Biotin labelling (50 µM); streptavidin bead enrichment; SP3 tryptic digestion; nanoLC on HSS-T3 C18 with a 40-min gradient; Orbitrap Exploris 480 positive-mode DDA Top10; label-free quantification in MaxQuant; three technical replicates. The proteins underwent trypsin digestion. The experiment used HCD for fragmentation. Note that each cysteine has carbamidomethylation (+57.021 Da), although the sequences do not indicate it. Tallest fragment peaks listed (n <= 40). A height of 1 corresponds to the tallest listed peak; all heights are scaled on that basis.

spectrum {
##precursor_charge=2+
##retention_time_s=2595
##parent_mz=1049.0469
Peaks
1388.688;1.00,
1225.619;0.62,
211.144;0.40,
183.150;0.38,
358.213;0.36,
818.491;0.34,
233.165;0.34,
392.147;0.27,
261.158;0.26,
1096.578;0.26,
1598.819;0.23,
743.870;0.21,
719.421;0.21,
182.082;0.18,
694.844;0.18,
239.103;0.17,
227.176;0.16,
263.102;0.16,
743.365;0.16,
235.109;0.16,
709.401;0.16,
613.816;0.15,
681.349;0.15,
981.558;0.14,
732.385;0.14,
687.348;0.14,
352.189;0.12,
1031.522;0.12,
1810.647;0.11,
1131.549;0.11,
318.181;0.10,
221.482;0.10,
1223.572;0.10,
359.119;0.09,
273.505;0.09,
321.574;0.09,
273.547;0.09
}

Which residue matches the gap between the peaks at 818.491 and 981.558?
The observed gap, 163.067, agrees with the residue mass of tyrosine (Y), 163.063.

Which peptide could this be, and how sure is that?
LLQNIHVYDEYPLFIGY
Estimated probability: 99%

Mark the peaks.
182.082 -> y1 | 239.103 -> y2 | 352.189 -> y3 | 709.401 -> y6 | 227.176 -> b2 | 719.421 -> b6 | 818.491 -> b7 | 981.558 -> b8 | 1096.578 -> b9 | 1225.619 -> b10 | 1388.688 -> b11 | 694.844 -> b11++ | 743.365 -> b12++ | 1598.819 -> b13 | 183.150 -> internal-PL-CO | 211.144 -> internal-PL | 233.165 -> internal-LF-CO | 261.158 -> internal-LF | 318.181 -> internal-FIG | 358.213 -> internal-PLF | 743.870 -> b12++ M+1

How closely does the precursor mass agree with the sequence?
The theoretical value, m/z 1049.0382, yields a relative error of +8.3 ppm.

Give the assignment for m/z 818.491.
The identity of the m/z 818.491 peak is b7: the first 7 residues (LLQNIHV), charge 1+.

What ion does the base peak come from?
m/z 1388.688 is labelled b11, which refers to the first 11 residues (LLQNIHVYDEY), charge 1+.

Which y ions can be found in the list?
y1, y2, y3 and y6.